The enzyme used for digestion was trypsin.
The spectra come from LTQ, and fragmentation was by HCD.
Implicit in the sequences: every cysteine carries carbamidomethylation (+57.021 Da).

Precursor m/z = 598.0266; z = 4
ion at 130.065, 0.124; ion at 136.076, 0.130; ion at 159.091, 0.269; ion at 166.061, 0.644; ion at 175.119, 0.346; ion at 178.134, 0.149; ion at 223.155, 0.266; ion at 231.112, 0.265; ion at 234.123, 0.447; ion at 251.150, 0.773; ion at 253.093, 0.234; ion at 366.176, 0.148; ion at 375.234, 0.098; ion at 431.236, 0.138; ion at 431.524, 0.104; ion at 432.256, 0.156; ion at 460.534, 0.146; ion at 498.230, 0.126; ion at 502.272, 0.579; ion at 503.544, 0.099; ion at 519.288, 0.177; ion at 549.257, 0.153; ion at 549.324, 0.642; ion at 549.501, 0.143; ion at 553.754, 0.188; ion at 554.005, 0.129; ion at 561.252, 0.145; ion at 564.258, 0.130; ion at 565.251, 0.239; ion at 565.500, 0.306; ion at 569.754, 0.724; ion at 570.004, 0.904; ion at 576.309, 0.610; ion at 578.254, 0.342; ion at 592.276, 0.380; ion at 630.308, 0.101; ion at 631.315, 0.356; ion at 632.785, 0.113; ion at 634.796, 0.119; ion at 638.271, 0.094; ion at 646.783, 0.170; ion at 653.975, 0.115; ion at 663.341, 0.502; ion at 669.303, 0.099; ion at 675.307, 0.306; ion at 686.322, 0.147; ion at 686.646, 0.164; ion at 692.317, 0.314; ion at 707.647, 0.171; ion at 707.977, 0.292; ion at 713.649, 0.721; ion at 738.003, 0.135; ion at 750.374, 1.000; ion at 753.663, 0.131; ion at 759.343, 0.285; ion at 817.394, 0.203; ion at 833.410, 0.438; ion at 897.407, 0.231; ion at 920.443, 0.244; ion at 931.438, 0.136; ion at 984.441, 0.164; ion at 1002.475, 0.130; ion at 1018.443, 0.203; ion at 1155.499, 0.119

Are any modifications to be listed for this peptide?
Yes. What should be reported: oxidation on M13.

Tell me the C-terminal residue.
Arginine, symbol R.

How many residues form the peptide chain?
The peptide has 21 residues.

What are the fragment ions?
y1+ +R (175.12), y3+ +SL (375.23), y4+ +G (432.26), y5+ +S (519.29), y6+ +G (576.31), y7+ +S (663.34), y8+ +S (750.37), y9+ +M(ox) (897.41), y10+ +S (984.44), y11++ +H (561.25), y18+++ (675.31), y19+++ +D (713.65), y20+++ +H (759.34), y20++++ (569.75), b2+ +IH (251.15), b3+ +D (366.18), b10++ (634.80), b12+++ +HS (498.23), y9-CH4SO+ (833.41), y10-CH4SO+ (920.44), a2+ (223.16), y20++++ M+1 (570.00)

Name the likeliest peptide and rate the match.
IHDLREQMMNHSM(ox)SSGSGSLR
Assignment confidence: 99%